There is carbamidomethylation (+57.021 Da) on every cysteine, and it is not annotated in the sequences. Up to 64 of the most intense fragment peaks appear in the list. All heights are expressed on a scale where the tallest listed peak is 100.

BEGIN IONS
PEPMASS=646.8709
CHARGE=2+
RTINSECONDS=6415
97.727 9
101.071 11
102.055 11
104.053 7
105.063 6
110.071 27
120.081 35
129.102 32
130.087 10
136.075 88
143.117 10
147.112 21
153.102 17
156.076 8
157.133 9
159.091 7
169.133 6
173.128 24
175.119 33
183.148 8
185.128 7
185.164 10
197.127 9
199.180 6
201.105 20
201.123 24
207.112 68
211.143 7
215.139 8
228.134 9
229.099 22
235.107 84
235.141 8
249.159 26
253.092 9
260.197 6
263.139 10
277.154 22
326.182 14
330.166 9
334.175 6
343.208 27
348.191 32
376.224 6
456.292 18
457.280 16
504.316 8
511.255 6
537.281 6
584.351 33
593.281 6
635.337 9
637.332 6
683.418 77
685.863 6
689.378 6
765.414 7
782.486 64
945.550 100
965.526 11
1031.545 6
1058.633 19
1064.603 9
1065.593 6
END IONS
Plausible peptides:
- AYIYVVQLPAR: 99%
Chemical formula: C62H97N15O15
Precursor error: -1.2 ppm
Intensity explained: 61%
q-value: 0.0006
Measured neutral mass: 1291.727 Da
Specificity: one end was not made by the enzyme
Annotated peaks: 101.071: imm Q, 136.075: imm Y, 175.119: y1+, 183.148: LP-CO internal, 207.112: a2+, 211.143: LP internal, 228.134: VQ internal, 235.107: b2+, 249.159: YI-CO internal, 263.139: YV internal, 277.154: YI internal, 326.182: y3-NH3+, 343.208: y3+, 348.191: b3+, 376.224: IYV internal, 456.292: y4+, 511.255: b4+, 584.351: y5+, 683.418: y6+, 782.486: y7+, 945.550: y8+, 1058.633: y9+

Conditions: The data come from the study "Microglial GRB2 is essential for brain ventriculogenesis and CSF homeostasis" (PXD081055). The sample originates from Mus musculus. Protease for the digest: trypsin. MS instrument: Q Exactive Plus | fragmentation: HCD.